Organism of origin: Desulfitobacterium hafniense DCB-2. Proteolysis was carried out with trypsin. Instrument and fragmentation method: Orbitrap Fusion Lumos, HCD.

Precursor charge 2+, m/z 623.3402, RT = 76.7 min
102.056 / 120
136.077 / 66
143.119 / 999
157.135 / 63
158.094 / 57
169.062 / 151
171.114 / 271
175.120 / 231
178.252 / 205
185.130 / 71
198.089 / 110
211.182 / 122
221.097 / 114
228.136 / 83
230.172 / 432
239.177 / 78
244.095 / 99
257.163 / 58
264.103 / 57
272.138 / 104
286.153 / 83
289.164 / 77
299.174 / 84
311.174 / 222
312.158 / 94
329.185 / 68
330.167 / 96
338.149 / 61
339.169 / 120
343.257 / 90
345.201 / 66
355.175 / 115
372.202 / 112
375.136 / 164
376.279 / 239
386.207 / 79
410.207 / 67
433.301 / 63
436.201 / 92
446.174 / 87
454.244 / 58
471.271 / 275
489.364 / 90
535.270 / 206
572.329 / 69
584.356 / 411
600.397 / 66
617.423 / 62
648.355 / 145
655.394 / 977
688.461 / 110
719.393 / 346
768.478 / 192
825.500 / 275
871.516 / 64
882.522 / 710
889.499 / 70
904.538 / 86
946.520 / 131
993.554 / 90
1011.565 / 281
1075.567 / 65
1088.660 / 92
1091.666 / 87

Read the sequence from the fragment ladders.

Precursor neutral mass is 1244.666 Da (m/z 623.3402, charge state 2+).

Reading the y ions from the C-terminus, with water plus a proton (19.018) as the start:
y1 175.120: +156.102 = R
y2 289.164: +114.044 = N
y3 436.201: +147.037 = M(+15.99)
y4 535.270: +99.069 = V
y5 648.355: +113.085 = L/I
y6 719.393: +71.038 = A
y8 889.499: +170.106 = a gap that fits A + V, or G + L/I (order open)
y9 946.520: +57.021 = G
y10 1075.567: +129.047 = E
Last y ion to whole peptide (MH+): 170.11 = a gap that fits A + V, or G + L/I (order open)

The steps fix <gap 170.11>EG<gap 170.106>ALVM(+15.99)NR, where a mass stands for residues that they leave open. Leu and Ile weigh the same, so both are written L.

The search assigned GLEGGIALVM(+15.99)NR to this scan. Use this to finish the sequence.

170.11 = GL (calculated 170.106)
170.106 = GI (calculated 170.106)
Calculated mass 1244.655 Da; observed 1244.666 Da.

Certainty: 99%
Identified fragments: {"102.056": "E immonium", "143.119": "a2", "158.094": "y1-NH3", "171.114": "b2", "175.120": "y1", "228.136": "internal-GGI", "244.095": "internal-EGG", "272.138": "y2-NH3", "289.164": "y2", "299.174": "internal-GGIA", "339.169": "b4-H2O", "372.202": "y3-CH4SO", "436.201": "y3", "471.271": "y4-CH4SO", "535.270": "y4", "584.356": "y5-CH4SO", "648.355": "y5", "655.394": "y6-CH4SO", "719.393": "y6", "768.478": "y7-CH4SO", "825.500": "y8-CH4SO", "882.522": "y9-CH4SO", "889.499": "y8", "946.520": "y9", "1011.565": "y10-CH4SO", "1075.567": "y10"}